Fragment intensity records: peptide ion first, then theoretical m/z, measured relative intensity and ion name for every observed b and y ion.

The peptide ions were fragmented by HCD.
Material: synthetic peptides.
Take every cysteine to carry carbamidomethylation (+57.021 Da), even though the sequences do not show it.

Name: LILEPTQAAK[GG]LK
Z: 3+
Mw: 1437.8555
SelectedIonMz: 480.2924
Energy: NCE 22
mz: [147.113, 227.175, 260.197, 287.190, 322.708, 340.259, 386.737, 469.302, 485.788, 502.335, 550.309, 573.372, 606.851, 644.409, 663.393, 667.403, 772.468, 795.461, 866.498, 970.568]
i: [3, 50, 5, 3, 6, 6, 3, 14, 100, 13, 10, 27, 56, 46, 9, 7, 11, 8, 3, 22]
annotation: ["y1", "b2", "y2", "y4^2", "y5^2", "b3", "y6^2", "b4", "y8^2", "y3", "y9^2", "y4", "y10^2", "y5", "y11^2", "b6", "y6", "b7", "b8", "y8"]

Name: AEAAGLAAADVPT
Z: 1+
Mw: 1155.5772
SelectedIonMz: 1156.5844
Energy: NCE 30
mz: [217.118, 272.124, 343.161, 400.183, 513.267, 584.304, 655.341, 726.378, 841.405, 940.473]
i: [30, 27, 16, 20, 75, 100, 62, 25, 51, 10]
annotation: ["y2", "b3", "b4", "b5", "b6", "b7", "b8", "b9", "b10", "b11"]

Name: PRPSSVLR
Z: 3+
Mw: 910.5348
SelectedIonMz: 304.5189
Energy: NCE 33
mz: [175.119, 254.161, 288.203, 387.271, 407.748, 438.246, 474.303, 525.278, 561.336, 658.388]
i: [100, 39, 56, 13, 6, 8, 9, 7, 16, 4]
annotation: ["y1", "b2", "y2", "y3", "y7^2", "b4", "y4", "b5", "y5", "y6"]

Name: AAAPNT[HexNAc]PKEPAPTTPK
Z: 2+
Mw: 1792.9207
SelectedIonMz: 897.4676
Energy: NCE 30
mz: [143.081, 214.119, 244.166, 345.213, 543.314, 711.404, 1065.594, 1348.674]
i: [6, 7, 100, 8, 23, 37, 78, 8]
annotation: ["b2", "b3", "y2", "y3", "y5", "y7", "y10", "b12"]

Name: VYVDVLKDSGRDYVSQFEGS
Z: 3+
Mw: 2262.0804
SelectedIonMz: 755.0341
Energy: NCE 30
mz: [106.050, 163.071, 263.139, 292.114, 362.207, 439.182, 477.234, 576.303, 674.349, 689.387, 755.880, 805.415, 844.400, 848.931, 912.960, 932.509, 951.447, 986.494, 1000.982, 1051.016, 1082.513, 1347.690, 1510.754]
i: [54, 70, 100, 13, 16, 11, 56, 31, 15, 17, 35, 32, 6, 41, 99, 9, 9, 39, 18, 38, 5, 14, 9]
annotation: ["y1", "y2", "b2", "y3", "b3", "y4", "b4", "b5", "b12^2", "b6", "b13^2", "b14^2", "y15^2", "b15^2", "b16^2", "b8", "y17^2", "b17^2", "y18^2", "b18^2", "y19^2", "b12", "b13"]

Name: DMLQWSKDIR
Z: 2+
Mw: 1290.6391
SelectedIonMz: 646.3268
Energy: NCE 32
mz: [175.119, 247.075, 288.203, 360.159, 403.230, 466.751, 488.217, 523.293, 531.325, 588.813, 618.357, 674.297, 804.436, 889.424, 932.495, 1004.451, 1045.579, 1117.535]
i: [18, 44, 100, 17, 6, 7, 8, 13, 5, 7, 30, 3, 54, 3, 28, 21, 11, 1]
annotation: ["y1", "b2", "y2", "b3", "y3", "y7^2", "b4", "y8^2", "y4", "y9^2", "y5", "b5", "y6", "b7", "y7", "b8", "y8", "b9"]